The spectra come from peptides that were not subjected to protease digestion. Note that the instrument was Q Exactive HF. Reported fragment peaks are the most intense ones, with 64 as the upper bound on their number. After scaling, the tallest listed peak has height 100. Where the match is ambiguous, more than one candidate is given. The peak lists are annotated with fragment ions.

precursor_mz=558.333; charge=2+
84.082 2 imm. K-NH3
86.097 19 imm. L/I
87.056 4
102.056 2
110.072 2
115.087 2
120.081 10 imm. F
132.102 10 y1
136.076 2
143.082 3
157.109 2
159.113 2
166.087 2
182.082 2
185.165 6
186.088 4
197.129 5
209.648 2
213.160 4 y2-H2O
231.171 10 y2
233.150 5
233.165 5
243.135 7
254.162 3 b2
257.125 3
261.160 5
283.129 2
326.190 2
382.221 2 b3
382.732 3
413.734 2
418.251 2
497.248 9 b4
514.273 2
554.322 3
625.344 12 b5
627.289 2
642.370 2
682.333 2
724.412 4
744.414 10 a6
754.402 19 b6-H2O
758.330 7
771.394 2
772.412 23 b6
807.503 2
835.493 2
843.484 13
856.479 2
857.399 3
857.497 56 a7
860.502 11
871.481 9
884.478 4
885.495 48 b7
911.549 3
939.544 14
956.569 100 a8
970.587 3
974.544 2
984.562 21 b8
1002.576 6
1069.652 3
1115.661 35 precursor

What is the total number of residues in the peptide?
9 residues long.

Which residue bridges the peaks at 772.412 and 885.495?
The difference is 113.083, which corresponds to leucine or isoleucine (L/I), residue mass 113.084.

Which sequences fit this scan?
  RPQDKFLVL [99%]

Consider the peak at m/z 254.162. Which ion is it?
The annotation at m/z 254.162 is b2, which stands for the first 2 residues (RP), charge 1+.

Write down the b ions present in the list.
b2, b3, b4, b5, b6, b7 and b8.

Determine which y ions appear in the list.
y1 and y2.

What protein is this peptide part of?
[Pyruvate dehydrogenase [acetyl-transferring]]-phosphatase 1, mitochondrial (PDP1, Q9P0J1), residues 407 to 415 (not unique: other genes encoding it, 1).